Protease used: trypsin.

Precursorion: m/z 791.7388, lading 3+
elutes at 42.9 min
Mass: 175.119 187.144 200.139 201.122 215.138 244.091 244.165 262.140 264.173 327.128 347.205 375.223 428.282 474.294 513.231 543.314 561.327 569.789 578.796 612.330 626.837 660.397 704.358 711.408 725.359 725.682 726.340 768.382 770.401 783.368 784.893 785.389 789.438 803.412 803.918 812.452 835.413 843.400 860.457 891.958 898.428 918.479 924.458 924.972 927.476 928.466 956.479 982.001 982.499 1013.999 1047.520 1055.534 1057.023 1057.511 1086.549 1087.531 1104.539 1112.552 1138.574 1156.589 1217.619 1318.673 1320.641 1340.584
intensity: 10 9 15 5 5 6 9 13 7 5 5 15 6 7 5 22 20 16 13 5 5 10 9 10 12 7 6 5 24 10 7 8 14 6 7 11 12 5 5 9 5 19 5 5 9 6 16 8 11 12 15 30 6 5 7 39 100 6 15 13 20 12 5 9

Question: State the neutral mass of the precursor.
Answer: Taking the proton mass 1.00728 off the m/z and then multiplying by 3 gives 2372.195 Da.

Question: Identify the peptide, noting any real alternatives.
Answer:
- AKFDELTHDLVEM[+15.9949]TAEPVRR - 0.90

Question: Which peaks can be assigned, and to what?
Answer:
- 175.12: y1
- 264.17: y4^2+
- 1104.54: y9
- 784.89: y13^2+
- 835.41: y14^2+
- 891.96: y15^2+
- 956.48: y16^2+
- 1014.00: y17^2+
- 1087.53: y18^2+
- 200.14: b2
- 347.21: b3
- 704.36: b6
- 1086.55: y9-H2O
- 803.41: y14-CH4SO^2+
- 1055.53: y18-CH4SO^2+
- 924.46: b8-H2O
- 770.40: parent-CH4SO^3+
- 785.39: y13^2+ isotope
- 803.92: y14-CH4SO^2+ isotope

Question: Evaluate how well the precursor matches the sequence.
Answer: The mass error is +6.4 ppm, as the calculated m/z is 791.7338.

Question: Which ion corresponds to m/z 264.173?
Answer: Ion y4^2+ is the peak at m/z 264.173: the last 4 residues (PVRR), charge 2+.